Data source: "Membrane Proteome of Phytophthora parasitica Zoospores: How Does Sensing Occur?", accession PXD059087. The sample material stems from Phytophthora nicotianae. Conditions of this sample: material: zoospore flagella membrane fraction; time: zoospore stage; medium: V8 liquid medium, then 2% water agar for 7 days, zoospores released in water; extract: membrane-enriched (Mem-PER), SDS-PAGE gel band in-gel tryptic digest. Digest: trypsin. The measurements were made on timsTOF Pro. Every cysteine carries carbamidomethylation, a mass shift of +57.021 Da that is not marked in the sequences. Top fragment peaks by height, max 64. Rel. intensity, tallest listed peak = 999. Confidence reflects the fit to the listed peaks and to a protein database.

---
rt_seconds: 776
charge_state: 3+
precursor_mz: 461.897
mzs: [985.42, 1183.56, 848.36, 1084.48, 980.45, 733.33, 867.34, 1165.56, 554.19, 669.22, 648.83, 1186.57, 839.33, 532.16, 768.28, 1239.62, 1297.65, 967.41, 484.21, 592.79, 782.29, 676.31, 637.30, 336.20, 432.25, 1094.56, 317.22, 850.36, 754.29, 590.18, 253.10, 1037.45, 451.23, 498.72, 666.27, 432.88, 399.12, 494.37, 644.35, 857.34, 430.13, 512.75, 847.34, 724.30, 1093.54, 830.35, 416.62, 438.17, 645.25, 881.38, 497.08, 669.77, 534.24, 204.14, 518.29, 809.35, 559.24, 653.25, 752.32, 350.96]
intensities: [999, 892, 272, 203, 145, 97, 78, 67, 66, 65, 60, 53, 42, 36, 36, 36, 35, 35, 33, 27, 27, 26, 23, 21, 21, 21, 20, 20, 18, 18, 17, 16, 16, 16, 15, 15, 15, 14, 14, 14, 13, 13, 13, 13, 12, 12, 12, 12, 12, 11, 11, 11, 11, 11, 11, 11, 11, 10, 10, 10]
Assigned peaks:
204.14 y2
317.22 y3
432.25 y4
676.31 y6
733.33 y7
848.36 y8
985.42 y9
1084.48 y10
1183.56 y11
648.83 y12++
534.24 b10++
830.35 y8-H2O
967.41 y9-H2O
484.21 y9-H2O++
1165.56 y11-H2O
451.23 int VVHD
Best match: SIVVHDGEDDLGK [0.99]
Formula: C58H94N16O23 | Calculated mass: 1382.6678 Da | Intensity explained: 72% | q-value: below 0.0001 | Protein: superoxide dismutase (L914_01718, W2JQN7) | Protein positions: 118-130 | Precursor neutral mass: 1382.669 Da | Residues whose order the peaks leave open: E8-D9, G12-K13